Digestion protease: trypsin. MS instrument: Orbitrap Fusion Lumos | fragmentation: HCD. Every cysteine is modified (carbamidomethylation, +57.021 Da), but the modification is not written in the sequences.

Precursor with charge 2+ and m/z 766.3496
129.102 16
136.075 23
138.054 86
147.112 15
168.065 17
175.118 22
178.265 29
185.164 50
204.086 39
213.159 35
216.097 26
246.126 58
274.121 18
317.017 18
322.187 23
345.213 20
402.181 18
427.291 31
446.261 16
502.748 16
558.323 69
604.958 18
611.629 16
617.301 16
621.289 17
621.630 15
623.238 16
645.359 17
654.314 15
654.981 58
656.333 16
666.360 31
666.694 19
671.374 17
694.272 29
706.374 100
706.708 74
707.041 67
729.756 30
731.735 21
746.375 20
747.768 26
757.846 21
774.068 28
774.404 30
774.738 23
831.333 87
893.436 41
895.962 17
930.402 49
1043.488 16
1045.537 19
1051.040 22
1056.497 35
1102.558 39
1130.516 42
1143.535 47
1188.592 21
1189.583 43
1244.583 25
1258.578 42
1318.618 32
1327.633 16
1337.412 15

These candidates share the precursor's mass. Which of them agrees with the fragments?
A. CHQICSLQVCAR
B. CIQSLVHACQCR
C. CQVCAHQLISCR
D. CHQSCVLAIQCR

Answer: B

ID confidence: firm
Peak identities:
175.118  y_1
246.126  a_2
274.121  b_2
402.181  b_3
623.238  y_4
694.272  y_5
831.333  y_6
930.402  y_7
1043.488  y_8
1130.516  y_9
1258.578  y_10